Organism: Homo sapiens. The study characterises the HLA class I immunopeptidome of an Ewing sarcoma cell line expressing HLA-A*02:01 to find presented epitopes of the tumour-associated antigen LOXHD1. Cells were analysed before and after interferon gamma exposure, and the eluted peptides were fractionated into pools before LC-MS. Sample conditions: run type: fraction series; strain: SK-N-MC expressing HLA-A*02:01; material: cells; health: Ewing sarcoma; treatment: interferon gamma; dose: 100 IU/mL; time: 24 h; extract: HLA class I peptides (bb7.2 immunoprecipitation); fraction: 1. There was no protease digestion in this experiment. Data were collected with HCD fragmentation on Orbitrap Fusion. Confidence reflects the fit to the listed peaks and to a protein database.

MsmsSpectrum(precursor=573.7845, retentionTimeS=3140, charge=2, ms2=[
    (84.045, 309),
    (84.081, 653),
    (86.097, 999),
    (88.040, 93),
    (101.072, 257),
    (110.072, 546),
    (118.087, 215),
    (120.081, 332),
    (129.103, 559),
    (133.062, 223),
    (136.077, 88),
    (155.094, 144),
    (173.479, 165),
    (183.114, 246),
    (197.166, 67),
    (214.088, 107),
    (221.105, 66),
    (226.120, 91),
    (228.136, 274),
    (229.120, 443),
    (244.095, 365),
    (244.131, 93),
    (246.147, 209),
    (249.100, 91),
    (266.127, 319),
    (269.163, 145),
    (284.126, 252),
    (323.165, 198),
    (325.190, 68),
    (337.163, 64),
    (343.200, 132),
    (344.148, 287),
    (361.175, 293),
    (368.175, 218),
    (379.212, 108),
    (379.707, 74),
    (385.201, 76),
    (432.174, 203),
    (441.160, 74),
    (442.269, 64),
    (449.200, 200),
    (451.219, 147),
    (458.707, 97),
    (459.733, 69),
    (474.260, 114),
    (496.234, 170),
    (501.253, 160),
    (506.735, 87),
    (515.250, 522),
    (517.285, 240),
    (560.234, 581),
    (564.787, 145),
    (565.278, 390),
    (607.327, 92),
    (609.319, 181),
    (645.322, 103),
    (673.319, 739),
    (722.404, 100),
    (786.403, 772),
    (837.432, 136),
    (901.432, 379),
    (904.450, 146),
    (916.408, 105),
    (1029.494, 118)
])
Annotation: 118.087 [y1] | 246.147 [y2] | 361.175 [y3] | 474.260 [y4] | 432.174 [b3] | 560.234 [b4] | 673.319 [b5] | 337.163 [b5^2+] | 786.403 [b6] | 901.432 [b7] | 451.219 [b7^2+] | 1029.494 [b8] | 515.250 [b8^2+] | 228.136 [y2-18] | 229.120 [y2-17] | 344.148 [y3-17] | 368.175 [b3-64] | 496.234 [b4-64] | 609.319 [b5-64] | 722.404 [b6-64] | 837.432 [b7-64] | 506.735 [b8-17^2+] | 645.322 [a5] | 564.787 [parent-18^2+] | 565.278 [parent-17^2+] | 244.095 [int DQ] | 266.127 [int HQ] | 379.212 [int HQI] | 84.045 [Q-17 immonium] | 86.097 [L/I immonium] | 88.040 [D immonium] | 101.072 [Q immonium] | 110.072 [H immonium] | 120.081 [F immonium]
Putative peptide: FM(ox)HQIIDQV [99%]
Mods: oxidation on M2
Molecular formula: C51H79N13O15S
Calculated monoisotopic mass: 1145.5539 Da
Error: +0.5 ppm
Bond coverage: 6 of 8
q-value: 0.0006
Observed mass: 1145.554 Da
Order taken from the database: F1-H3